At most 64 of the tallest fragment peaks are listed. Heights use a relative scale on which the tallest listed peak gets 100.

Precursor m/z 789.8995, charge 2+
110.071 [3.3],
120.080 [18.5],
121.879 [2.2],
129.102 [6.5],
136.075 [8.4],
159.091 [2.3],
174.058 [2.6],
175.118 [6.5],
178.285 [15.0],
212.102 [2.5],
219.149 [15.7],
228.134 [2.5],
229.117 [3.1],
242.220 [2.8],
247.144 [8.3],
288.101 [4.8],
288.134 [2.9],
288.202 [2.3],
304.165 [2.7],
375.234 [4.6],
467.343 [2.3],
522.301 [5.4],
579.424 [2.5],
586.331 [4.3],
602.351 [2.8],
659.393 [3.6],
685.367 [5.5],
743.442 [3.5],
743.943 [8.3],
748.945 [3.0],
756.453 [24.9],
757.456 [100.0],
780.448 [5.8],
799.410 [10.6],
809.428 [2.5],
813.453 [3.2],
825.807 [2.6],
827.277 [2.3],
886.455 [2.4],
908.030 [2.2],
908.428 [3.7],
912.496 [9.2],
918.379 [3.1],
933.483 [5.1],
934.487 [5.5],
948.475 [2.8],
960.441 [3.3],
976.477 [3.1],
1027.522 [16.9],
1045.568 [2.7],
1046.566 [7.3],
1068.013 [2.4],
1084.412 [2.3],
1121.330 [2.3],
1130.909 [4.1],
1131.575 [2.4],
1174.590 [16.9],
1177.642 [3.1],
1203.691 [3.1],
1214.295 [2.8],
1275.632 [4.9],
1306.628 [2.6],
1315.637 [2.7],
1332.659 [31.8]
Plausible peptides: {"VFGTFDLNYFSLR": "99%"}
Modified residues: none
Formula: C76H107N17O20
Monoisotopic mass: 1577.7878 Da
Precursor error: -2.1 ppm
Cleavages seen: 11 of 12
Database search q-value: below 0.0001
Source protein: Guanine nucleotide exchange protein SMCR8 (SMCR8, Q8TEV9)
Observed mass: 1577.784 Da
Residues whose order the peaks leave open: V1-F2
Fragment matches:
110.071 [3.3] (none),
120.080 [18.5] (immonium F),
121.879 [2.2] (none),
129.102 [6.5] (none),
136.075 [8.4] (immonium Y),
159.091 [2.3] (none),
174.058 [2.6] (none),
175.118 [6.5] (y1),
178.285 [15.0] (none),
212.102 [2.5] (none),
219.149 [15.7] (a2),
228.134 [2.5] (none),
229.117 [3.1] (none),
242.220 [2.8] (none),
247.144 [8.3] (b2),
288.101 [4.8] (none),
288.134 [2.9] (none),
288.202 [2.3] (y2),
304.165 [2.7] (b3),
375.234 [4.6] (y3),
467.343 [2.3] (none),
522.301 [5.4] (y4),
579.424 [2.5] (none),
586.331 [4.3] (none),
602.351 [2.8] (none),
659.393 [3.6] (none),
685.367 [5.5] (y5),
743.442 [3.5] (none),
743.943 [8.3] (none),
748.945 [3.0] (none),
756.453 [24.9] (none),
757.456 [100.0] (none),
780.448 [5.8] (none),
799.410 [10.6] (y6),
809.428 [2.5] (none),
813.453 [3.2] (none),
825.807 [2.6] (none),
827.277 [2.3] (none),
886.455 [2.4] (none),
908.030 [2.2] (none),
908.428 [3.7] (none),
912.496 [9.2] (y7),
918.379 [3.1] (none),
933.483 [5.1] (none),
934.487 [5.5] (none),
948.475 [2.8] (none),
960.441 [3.3] (none),
976.477 [3.1] (none),
1027.522 [16.9] (y8),
1045.568 [2.7] (none),
1046.566 [7.3] (none),
1068.013 [2.4] (none),
1084.412 [2.3] (none),
1121.330 [2.3] (none),
1130.909 [4.1] (none),
1131.575 [2.4] (none),
1174.590 [16.9] (y9),
1177.642 [3.1] (none),
1203.691 [3.1] (none),
1214.295 [2.8] (none),
1275.632 [4.9] (y10),
1306.628 [2.6] (none),
1315.637 [2.7] (y11-17),
1332.659 [31.8] (y11)

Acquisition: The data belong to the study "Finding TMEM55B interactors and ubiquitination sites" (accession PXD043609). The analysed material came from Homo sapiens. Proteins were digested with trypsin. Measured on Orbitrap Fusion Lumos (HCD).